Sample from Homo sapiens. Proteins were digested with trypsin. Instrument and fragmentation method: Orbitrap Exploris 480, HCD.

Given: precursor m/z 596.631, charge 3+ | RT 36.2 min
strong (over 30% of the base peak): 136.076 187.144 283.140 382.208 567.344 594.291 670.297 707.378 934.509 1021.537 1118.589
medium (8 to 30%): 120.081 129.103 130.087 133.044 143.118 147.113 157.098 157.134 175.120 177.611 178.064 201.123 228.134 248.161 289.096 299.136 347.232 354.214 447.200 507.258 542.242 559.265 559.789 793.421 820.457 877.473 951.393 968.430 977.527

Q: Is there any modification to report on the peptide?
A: Yes, record carbamidomethylation on C5 and carbamidomethylation on C14.

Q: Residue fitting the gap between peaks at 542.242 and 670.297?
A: The match is glutamine (Q): gap 128.055, residue mass 128.059.

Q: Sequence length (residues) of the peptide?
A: It has 17 residues.

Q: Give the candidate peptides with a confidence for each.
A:
  PGQVC[Carbamidomethyl]QPSGGILSC[Carbamidomethyl]VTK (0.99)

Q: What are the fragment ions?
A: y(6) 707.378, y(5) 594.291, b(3) 283.140, b(6) 670.297, y(9) 934.509, b(4) 382.208, y(10) 1021.537, y(11) 1118.589, y(1)-H2O 129.103, y(1) 147.113, Imm-C(cam) 133.044, y(4) 507.258, b(5) 542.242, y(2) 248.161, b(10) 968.430, internal C[Carbamidomethyl]Q 289.096, internal LS 201.123, y(11)++ 559.789, internal QV 228.134, a(4) 354.214, y(7) 820.457, b(10)-NH3 951.393, y(1)-NH3 130.087, y(8) 877.473, internal PSGG 299.136, y(3) 347.232

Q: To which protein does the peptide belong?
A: IgGFc-binding protein (FCGBP, Q9Y6R7), residues 1626 to 1642.

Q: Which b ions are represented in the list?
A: b3, b4, b5, b6 and b10.

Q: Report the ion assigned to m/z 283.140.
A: Peak m/z 283.140 -> b(3): the first 3 residues (PGQ), charge 1+.

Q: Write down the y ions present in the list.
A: y1, y2, y3, y4, y5, y6, y7, y8, y9, y10 and y11.